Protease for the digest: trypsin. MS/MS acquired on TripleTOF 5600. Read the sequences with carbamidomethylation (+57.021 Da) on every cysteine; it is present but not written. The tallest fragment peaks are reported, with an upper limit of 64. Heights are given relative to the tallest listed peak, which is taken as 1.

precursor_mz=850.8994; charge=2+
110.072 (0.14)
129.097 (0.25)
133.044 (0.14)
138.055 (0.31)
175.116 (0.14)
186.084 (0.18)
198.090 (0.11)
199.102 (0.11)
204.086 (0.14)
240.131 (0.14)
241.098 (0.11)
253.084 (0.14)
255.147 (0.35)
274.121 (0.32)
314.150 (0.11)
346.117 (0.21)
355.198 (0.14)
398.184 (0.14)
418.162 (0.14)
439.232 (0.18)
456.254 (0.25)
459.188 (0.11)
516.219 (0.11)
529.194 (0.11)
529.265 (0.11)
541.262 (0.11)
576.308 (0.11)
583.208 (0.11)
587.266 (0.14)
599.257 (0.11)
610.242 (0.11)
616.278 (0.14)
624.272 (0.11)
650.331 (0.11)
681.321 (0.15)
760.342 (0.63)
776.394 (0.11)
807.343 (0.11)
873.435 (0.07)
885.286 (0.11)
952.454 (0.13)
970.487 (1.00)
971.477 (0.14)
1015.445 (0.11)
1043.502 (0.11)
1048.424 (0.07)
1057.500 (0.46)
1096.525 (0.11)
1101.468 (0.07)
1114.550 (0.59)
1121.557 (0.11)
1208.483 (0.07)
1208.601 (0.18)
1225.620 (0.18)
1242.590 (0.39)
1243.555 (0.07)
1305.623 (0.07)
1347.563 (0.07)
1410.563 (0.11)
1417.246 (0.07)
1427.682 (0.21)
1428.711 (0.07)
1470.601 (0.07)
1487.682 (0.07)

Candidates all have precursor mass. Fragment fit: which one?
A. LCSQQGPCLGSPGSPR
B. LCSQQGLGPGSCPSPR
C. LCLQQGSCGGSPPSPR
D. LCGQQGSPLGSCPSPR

Best fit: D
Matched b and y ions: 4 for A, 6 for B, 4 for C and 13 for D.

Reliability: confident
Fragment ions:
- 133.044: imm. C(cam)
- 175.116: y1
- 255.147: y2-NH3
- 274.121: b2
- 346.117: int(CGQ)
- 355.198: int(GSPL)
- 439.232: y4-NH3
- 456.254: y4
- 529.265: y10 2+
- 587.266: b5
- 599.257: y5-NH3
- 616.278: y5
- 760.342: y7
- 873.435: y8
- 952.454: y9-H2O
- 970.487: y9
- 1057.500: y10
- 1096.525: y11-H2O
- 1114.550: y11
- 1242.590: y12
- 1427.682: y14